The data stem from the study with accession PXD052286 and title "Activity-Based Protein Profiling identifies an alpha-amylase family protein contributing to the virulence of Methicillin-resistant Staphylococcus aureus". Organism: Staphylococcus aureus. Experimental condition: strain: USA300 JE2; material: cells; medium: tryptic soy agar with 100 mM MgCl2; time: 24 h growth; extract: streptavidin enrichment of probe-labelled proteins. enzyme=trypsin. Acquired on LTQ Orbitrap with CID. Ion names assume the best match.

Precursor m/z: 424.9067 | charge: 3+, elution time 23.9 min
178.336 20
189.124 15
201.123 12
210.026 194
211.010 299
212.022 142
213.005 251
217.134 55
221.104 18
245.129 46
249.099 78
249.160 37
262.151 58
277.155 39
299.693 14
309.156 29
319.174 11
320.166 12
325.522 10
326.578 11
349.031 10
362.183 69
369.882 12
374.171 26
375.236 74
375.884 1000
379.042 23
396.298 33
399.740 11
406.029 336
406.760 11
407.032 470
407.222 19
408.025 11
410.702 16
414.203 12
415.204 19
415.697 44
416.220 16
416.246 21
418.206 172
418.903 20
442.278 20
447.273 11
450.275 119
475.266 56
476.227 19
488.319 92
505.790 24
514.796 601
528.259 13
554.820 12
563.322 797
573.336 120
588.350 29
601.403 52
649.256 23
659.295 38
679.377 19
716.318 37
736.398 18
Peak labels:
- 442.278: y4
- 299.693: y5²⁺ +R
- 406.760: y7²⁺ +TL
- 450.275: y8²⁺ +S
- 514.796: y9²⁺ +E
- 563.322: y10²⁺ +P
- 375.884: y10³⁺
- 245.129: b2 +FP
- 374.171: b3 +E
- 416.220: b7²⁺
- 505.790: y9-H2O²⁺
- 217.134: a2
- 418.903: precursor-H2O³⁺
First choice: FPESTLRPLGR
Chance of being right: 0.99
Modifications: none; Formula: C57H93N17O16; Error: -0.3 ppm; Explained intensity: 47%; Cleavages seen: 6 of 10; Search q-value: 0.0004